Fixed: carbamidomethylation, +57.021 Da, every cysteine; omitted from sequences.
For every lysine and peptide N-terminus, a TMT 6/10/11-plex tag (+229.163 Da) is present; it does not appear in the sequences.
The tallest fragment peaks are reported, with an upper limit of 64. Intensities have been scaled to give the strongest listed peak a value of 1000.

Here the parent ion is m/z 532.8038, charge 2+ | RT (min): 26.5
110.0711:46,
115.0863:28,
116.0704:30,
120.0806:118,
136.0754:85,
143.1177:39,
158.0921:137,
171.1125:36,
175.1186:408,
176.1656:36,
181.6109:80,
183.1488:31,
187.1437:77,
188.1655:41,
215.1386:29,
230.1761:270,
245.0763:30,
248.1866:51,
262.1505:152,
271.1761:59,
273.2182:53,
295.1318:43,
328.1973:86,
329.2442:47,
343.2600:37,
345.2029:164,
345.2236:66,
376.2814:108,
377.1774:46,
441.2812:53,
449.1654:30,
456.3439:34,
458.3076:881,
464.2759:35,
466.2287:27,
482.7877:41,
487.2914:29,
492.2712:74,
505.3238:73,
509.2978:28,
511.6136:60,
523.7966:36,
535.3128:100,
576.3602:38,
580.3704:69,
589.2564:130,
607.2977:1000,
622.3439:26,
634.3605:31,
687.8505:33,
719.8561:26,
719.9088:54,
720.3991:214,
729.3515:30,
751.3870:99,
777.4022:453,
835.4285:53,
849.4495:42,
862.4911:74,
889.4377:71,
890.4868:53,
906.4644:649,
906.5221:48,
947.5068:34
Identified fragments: {"b3": 607.2977, "y4": 458.3076, "b5": 777.4022, "y1": 175.1186, "y6": 720.3991, "b1": 345.2029, "y1-NH3": 158.0921, "immonium F": 120.0806, "y3-NH3": 328.1973, "b2": 492.2712, "a6": 862.4911, "y3": 345.2236, "y2-NH3": 271.1761, "y4-NH3": 441.2812, "b6": 890.4868, "int IG-CO": 143.1177, "int IG": 171.1125, "prec-H2O++": 523.7966, "a2": 464.2759}
Peptide: DFDIGLR (98%)
Modified residues: only the fixed ones; Formula: C45[13C]4H78N11[15N]O14; Calculated mass: 1063.5865 Da; Backbone bonds with an ion: 6 of 6; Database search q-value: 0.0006

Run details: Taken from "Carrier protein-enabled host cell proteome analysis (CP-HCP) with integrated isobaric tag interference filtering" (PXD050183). This one is from Escherichia coli. Sample conditions: strain: DH5-alpha; material: cell lysate digest; medium: LB broth. The peptides result from digestion with trypsin. Which instrument and fragmentation? Orbitrap Fusion and HCD.